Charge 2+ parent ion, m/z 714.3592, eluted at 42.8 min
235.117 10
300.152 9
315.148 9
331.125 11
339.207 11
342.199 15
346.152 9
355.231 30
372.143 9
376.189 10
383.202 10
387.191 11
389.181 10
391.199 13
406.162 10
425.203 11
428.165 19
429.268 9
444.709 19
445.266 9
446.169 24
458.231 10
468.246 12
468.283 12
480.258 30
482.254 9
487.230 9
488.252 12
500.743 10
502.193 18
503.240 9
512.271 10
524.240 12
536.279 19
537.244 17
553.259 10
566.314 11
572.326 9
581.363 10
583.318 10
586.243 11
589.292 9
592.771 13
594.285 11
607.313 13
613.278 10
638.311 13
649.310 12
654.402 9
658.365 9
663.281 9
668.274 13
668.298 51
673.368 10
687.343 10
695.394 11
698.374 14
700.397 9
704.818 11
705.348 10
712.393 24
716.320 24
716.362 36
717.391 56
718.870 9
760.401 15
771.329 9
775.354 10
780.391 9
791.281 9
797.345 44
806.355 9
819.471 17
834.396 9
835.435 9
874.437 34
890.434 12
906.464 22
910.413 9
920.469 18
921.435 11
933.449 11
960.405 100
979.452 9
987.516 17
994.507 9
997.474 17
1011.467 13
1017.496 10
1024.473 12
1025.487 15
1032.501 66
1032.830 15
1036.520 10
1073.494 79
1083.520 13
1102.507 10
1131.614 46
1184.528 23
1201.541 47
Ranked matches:
  LLQLYEYENSR 99%
Modified residues: none; Formula: C64H98N16O21; Monoisotopic mass: 1426.7092 Da; Intensity explained: 29%; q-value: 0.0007; Residues the ladder does not order: Y7-E8, N9-R11
Annotated peaks: ENS internal 331.125, b_3+ 355.231, y_3+ 376.189, y_4-H2O+ 487.230, y_8++ 537.244, y_9-NH3++ 592.771, y_10-NH3++ 649.310, y_5+ 668.298, precursor-H2O++ 705.348, y_6+ 797.345, b_7-NH3+ 906.464, y_7+ 960.405, y_8+ 1073.494, y_9-NH3+ 1184.528, y_9+ 1201.541

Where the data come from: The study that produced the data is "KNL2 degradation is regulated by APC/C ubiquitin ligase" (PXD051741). The sample is from Arabidopsis thaliana. Recorded for this sample: extract: IgG bead affinity purification, in-gel tryptic digest. Protein cleavage by trypsin. The instrument used was maXis.